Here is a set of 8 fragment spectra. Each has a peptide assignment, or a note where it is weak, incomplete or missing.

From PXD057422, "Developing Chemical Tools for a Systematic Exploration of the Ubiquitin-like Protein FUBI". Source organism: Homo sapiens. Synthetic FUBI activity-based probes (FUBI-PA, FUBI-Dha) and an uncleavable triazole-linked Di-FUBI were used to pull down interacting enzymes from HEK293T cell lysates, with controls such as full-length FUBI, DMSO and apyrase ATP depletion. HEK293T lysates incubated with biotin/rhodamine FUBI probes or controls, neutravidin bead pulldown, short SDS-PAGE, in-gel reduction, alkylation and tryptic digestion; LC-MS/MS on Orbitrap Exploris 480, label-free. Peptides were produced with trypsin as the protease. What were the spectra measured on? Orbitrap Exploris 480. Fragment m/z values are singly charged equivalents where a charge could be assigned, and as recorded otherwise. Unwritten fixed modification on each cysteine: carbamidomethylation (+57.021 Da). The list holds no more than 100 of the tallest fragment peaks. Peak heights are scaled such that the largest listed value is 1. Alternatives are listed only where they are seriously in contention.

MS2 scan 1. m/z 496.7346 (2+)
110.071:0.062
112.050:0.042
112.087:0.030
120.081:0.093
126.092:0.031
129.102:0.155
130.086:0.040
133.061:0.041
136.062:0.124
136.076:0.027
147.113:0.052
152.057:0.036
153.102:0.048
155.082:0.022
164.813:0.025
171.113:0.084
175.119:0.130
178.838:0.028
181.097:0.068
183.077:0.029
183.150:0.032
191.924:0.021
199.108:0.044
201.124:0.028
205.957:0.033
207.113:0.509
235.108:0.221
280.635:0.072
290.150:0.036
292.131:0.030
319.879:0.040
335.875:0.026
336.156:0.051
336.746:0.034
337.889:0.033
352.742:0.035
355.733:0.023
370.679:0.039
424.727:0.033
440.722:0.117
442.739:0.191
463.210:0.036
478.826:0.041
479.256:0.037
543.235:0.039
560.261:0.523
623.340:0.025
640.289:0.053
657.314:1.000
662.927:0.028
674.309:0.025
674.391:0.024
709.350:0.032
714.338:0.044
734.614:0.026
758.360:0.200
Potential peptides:
* SFTPPCQR [very strong]
Matched intensity: 65%
Explained peaks: [(175.119, "y1"), (463.210, "y3"), (560.261, "y4"), (280.635, "y4^2+"), (657.314, "y5"), (758.360, "y6"), (235.108, "b2"), (336.156, "b3"), (543.235, "y4-NH3"), (640.289, "y5-NH3"), (370.679, "y6-H2O^2+"), (207.113, "a2"), (171.113, "TP-CO internal"), (181.097, "TP-H2O internal"), (199.108, "TP internal"), (112.087, "imm R-NH3"), (120.081, "imm F")]

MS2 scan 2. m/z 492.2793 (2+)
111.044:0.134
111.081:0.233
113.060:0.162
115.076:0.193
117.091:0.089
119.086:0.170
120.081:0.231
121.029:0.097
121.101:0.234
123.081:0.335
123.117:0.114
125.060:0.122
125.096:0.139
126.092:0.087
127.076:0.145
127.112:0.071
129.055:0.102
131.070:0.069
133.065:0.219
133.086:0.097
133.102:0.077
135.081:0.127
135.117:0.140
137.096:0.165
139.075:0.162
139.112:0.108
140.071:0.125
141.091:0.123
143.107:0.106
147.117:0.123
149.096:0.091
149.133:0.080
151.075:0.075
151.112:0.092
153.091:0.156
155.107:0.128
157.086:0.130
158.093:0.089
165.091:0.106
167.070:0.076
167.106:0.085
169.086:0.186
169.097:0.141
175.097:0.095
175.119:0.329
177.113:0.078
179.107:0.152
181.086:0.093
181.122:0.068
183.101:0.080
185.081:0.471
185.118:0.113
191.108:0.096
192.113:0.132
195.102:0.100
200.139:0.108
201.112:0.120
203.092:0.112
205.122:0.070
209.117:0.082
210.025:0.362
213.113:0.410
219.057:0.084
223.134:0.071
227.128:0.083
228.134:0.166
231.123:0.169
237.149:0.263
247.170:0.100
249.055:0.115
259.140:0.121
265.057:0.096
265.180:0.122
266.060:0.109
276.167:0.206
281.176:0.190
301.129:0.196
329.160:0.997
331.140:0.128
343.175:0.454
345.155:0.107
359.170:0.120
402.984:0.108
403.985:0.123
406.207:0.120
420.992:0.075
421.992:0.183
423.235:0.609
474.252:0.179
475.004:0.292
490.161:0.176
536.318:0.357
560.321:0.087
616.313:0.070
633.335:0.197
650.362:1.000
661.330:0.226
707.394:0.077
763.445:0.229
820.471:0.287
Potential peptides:
* KFFQVWK as its M+1 isotope [weak]
Explained peaks: [(147.117, "y1"), (560.321, "y4"), (707.394, "y5"), (276.167, "b2"), (423.235, "b3"), (650.362, "b5"), (259.140, "b2-NH3"), (406.207, "b3-NH3"), (633.335, "b5-NH3"), (120.081, "imm F")]

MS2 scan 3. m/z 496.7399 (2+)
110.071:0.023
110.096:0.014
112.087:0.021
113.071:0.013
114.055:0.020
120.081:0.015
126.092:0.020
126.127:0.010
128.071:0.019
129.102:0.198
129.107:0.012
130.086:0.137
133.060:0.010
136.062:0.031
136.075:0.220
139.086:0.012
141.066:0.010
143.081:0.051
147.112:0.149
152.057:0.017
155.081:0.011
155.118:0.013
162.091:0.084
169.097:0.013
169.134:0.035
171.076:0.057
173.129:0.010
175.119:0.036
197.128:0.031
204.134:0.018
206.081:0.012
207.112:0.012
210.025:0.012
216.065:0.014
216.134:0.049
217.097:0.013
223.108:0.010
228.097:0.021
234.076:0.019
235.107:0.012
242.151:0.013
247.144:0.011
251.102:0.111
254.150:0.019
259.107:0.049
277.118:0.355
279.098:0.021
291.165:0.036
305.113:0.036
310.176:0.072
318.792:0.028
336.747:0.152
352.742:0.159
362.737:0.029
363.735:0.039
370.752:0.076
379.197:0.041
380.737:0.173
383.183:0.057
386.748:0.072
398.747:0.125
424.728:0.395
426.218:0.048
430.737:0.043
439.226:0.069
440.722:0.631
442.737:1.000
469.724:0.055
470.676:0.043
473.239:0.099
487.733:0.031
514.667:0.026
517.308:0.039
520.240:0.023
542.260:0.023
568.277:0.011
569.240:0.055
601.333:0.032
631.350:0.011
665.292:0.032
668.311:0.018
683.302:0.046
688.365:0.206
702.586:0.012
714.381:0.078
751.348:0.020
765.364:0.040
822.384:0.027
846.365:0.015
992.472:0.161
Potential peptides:
* [+26.0157]-DYSKYYK [moderate]
Explained peaks: [(147.112, "y1"), (310.176, "y2"), (473.239, "y3"), (601.333, "y4"), (688.365, "y5"), (426.218, "y6^2+"), (305.113, "b2"), (520.240, "b4"), (683.302, "b5"), (846.365, "b6"), (129.102, "y1-H2O"), (130.086, "y1-NH3"), (665.292, "b5-H2O"), (114.055, "a1"), (277.118, "a2"), (487.733, "parent-H2O^2+"), (992.472, "parent"), (379.197, "YSK internal"), (542.260, "YSKY internal"), (136.075, "imm Y")]

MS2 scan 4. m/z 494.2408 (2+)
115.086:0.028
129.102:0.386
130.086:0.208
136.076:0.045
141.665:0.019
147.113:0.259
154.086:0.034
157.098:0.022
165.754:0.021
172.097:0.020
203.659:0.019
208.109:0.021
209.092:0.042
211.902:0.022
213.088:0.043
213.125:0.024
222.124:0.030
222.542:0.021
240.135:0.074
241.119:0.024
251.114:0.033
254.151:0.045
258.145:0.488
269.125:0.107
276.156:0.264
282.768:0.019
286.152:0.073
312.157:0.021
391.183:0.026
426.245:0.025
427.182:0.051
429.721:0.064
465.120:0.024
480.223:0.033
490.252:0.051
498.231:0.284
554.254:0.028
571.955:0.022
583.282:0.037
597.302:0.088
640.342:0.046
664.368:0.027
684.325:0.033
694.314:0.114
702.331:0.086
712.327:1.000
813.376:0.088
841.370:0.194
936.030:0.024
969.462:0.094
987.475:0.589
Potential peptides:
* ERPDVDEK [very strong]
Matched intensity: 84%
Explained peaks: [(147.113, "y1"), (276.156, "y2"), (391.183, "y3"), (490.252, "y4"), (702.331, "y6"), (429.721, "y7^2+"), (286.152, "b2"), (498.231, "b4"), (597.302, "b5"), (712.327, "b6"), (841.370, "b7"), (129.102, "y1-H2O"), (130.086, "y1-NH3"), (258.145, "y2-H2O"), (684.325, "y6-H2O"), (269.125, "b2-NH3"), (480.223, "b4-H2O"), (694.314, "b6-H2O"), (813.376, "a7"), (987.475, "parent"), (213.088, "PD internal"), (312.157, "PDV internal"), (427.182, "PDVD internal")]

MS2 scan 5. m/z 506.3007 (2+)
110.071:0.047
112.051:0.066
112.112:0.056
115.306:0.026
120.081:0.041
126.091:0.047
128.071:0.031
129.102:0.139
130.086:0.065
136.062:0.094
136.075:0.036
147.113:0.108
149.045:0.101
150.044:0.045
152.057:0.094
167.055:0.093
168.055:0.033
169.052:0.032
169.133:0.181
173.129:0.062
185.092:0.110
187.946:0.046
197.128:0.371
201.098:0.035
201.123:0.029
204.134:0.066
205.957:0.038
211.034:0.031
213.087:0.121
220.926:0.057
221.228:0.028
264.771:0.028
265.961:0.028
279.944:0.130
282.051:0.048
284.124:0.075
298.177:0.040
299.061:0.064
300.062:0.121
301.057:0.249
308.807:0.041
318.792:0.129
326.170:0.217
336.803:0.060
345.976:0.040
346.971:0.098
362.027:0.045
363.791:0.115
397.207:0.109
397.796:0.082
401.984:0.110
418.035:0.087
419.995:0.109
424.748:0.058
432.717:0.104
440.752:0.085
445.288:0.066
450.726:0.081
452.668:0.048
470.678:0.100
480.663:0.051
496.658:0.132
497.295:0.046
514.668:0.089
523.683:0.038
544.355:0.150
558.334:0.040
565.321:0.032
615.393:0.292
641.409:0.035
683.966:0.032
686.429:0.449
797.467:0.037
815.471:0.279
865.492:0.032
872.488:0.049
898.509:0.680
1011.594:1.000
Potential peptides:
* [+26.0157]-LGEAAVRAAK [moderate]
Explained peaks: [(147.113, "y1"), (445.288, "y4"), (544.355, "y5"), (615.393, "y6"), (686.429, "y7"), (815.471, "y8"), (872.488, "y9"), (197.128, "b2"), (326.170, "b3"), (397.207, "b4"), (865.492, "b9"), (129.102, "y1-H2O"), (130.086, "y1-NH3"), (201.123, "y2-NH3"), (797.467, "y8-H2O"), (112.112, "a1"), (169.133, "a2"), (298.177, "a3"), (497.295, "parent-H2O^2+"), (1011.594, "parent")]

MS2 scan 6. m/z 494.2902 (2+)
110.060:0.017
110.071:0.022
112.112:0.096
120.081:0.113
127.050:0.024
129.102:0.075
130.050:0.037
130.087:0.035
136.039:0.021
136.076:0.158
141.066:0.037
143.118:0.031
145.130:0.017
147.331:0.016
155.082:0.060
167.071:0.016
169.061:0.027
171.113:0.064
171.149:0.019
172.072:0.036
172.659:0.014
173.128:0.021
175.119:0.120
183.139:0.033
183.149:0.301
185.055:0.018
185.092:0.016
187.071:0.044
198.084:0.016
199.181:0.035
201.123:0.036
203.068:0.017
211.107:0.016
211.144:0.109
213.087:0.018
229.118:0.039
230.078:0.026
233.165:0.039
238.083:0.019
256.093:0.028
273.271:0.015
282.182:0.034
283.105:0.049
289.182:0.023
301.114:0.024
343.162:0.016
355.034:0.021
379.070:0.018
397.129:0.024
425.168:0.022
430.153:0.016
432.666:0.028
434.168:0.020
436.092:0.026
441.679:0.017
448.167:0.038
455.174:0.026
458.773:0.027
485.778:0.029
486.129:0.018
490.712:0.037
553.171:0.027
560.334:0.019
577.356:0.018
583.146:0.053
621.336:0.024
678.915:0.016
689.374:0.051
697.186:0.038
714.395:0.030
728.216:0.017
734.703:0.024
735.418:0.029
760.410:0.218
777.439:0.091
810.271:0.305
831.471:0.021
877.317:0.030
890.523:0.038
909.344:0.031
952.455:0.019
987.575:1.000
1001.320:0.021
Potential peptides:
* [+26.0157]-ALAEFRVR [moderate]
Explained peaks: [(175.119, "y1"), (577.356, "y4"), (289.182, "y4^2+"), (777.439, "y6"), (890.523, "y7"), (211.144, "b2"), (282.182, "b3"), (714.395, "b6"), (560.334, "y4-NH3"), (689.374, "y5-NH3"), (760.410, "y6-NH3"), (183.149, "a2"), (485.778, "parent-NH3^2+"), (987.575, "parent"), (120.081, "imm F")]

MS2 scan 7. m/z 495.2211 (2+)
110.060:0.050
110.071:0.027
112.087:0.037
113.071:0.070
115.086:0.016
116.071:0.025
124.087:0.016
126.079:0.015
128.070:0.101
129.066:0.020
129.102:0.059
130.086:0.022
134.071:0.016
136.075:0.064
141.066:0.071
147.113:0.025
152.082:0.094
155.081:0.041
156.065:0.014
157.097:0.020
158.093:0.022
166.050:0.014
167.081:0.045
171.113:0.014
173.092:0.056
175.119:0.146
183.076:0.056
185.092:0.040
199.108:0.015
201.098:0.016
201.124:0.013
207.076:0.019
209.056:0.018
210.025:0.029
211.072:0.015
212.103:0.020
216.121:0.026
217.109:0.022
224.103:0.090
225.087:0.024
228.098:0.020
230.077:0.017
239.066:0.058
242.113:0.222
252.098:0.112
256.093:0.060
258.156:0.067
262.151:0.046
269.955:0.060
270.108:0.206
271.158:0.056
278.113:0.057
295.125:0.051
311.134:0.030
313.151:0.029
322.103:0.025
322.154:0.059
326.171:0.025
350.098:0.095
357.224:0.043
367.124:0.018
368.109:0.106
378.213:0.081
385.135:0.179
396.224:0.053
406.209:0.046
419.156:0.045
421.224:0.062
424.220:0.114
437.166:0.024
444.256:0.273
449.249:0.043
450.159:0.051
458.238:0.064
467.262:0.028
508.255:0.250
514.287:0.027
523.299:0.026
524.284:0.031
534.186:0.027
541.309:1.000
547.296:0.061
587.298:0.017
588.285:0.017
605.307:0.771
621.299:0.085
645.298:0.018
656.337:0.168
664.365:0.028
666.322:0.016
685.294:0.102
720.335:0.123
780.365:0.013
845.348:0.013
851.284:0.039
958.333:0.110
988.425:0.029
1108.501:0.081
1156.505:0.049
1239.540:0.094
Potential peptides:
* [+26.0157]-ENDPSVM[+15.9949]R [strong]
Matched intensity: 56%
Explained peaks: [(175.119, "y1"), (322.154, "y2"), (421.224, "y3"), (508.255, "y4"), (605.307, "y5"), (720.335, "y6"), (156.065, "b1"), (270.108, "b2"), (385.135, "b3"), (158.093, "y1-NH3"), (258.156, "y2-CH4SO"), (357.224, "y3-CH4SO"), (444.256, "y4-CH4SO"), (541.309, "y5-CH4SO"), (587.298, "y5-H2O"), (588.285, "y5-NH3"), (656.337, "y6-CH4SO"), (252.098, "b2-H2O"), (367.124, "b3-H2O"), (368.109, "b3-NH3"), (128.070, "a1"), (242.113, "a2"), (112.087, "imm R-NH3")]

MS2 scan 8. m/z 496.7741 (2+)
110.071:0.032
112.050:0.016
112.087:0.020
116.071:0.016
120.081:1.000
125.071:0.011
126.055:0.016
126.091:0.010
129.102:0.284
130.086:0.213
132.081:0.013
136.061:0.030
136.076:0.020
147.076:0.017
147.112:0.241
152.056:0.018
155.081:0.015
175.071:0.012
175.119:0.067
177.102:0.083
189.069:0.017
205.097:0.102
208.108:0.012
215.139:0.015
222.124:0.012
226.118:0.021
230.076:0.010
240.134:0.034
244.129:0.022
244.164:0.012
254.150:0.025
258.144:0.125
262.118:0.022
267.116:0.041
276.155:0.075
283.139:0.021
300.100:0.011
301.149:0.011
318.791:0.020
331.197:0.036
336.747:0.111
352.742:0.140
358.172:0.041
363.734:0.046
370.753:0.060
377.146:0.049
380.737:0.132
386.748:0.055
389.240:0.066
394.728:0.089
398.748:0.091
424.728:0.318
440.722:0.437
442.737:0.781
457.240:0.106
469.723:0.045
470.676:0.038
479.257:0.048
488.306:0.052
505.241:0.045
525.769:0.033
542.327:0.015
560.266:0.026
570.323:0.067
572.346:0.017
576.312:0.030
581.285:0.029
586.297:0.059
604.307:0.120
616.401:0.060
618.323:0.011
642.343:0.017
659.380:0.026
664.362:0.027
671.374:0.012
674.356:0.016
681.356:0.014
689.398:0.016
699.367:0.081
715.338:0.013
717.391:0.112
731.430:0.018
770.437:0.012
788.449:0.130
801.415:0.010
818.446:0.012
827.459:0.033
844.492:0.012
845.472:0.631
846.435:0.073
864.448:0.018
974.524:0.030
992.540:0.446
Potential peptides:
* FGGN[+0.9840]KVIEK [very strong]
Matched intensity: 55%
Explained peaks: [(147.112, "y1"), (276.155, "y2"), (389.240, "y3"), (488.306, "y4"), (616.401, "y5"), (731.430, "y6"), (788.449, "y7"), (394.728, "y7^2+"), (845.472, "y8"), (205.097, "b2"), (262.118, "b3"), (377.146, "b4"), (505.241, "b5"), (604.307, "b6"), (717.391, "b7"), (846.435, "b8"), (129.102, "y1-H2O"), (130.086, "y1-NH3"), (258.144, "y2-H2O"), (770.437, "y7-H2O"), (827.459, "y8-H2O"), (586.297, "b6-H2O"), (177.102, "a2"), (576.312, "a6"), (689.398, "a7"), (818.446, "a8"), (992.540, "parent"), (230.076, "GGN[+0.9840] internal"), (244.129, "N[+0.9840]K internal"), (301.149, "GN[+0.9840]K internal"), (358.172, "GGN[+0.9840]K internal"), (120.081, "imm F")]